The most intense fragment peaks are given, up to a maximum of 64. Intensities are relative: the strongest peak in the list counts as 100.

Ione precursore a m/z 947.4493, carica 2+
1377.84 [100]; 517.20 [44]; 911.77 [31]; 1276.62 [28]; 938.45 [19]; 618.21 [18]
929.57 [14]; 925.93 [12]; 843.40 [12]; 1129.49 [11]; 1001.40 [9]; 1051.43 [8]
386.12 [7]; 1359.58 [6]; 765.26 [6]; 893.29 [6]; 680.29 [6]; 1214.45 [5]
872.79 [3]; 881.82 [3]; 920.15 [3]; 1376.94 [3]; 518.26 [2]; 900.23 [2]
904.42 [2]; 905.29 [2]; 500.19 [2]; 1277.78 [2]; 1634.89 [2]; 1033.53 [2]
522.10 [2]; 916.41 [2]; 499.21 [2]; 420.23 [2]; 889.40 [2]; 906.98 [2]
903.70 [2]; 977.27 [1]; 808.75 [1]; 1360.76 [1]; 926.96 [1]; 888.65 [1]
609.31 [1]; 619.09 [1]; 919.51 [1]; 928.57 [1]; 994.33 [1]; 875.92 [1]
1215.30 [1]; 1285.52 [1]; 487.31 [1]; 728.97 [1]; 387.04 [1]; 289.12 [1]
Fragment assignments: 517.20 y4, 618.21 y5 +T, 765.26 y6 +F, 893.29 y7 +Q, 1051.43 y9 +GT, 1214.45 y10 +Y, 680.29 b4, 843.40 b5 +Y, 900.23 b6 +G, 1001.40 b7 +T, 1129.49 b8 +Q, 1276.62 b9 +F, 1377.84 b10 +T, 1359.58 b10-18, 938.45 p-18^2, 518.26 y4 13C, 619.09 y5 13C, 1215.30 y10 13C, 1277.78 b9 13C, 1360.76 b10-18 13C
Best candidate: (tmt)-YESAYGTQFTPC(cam)QL - 0.99
Monoisotopic mass: 1892.8818 Da; Cleavages seen: 7 of 13; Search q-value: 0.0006; Precursor neutral mass: 1892.884 Da

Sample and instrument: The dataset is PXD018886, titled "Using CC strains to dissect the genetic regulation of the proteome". The biological material was derived from Mus musculus. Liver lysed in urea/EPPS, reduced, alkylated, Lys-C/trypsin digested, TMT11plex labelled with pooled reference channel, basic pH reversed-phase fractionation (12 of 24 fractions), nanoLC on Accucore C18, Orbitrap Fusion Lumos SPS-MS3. The sample: material: liver; strain: Collaborative Cross inbred strains (mixed); mixed: 10 Collaborative Cross mice of both sexes plus pooled reference channel. Digestion of the proteins employed trypsin. Peptides were fragmented with CID and the spectra were recorded on Orbitrap Fusion Lumos. MS2 resolution: low (0.5 m/z tolerance).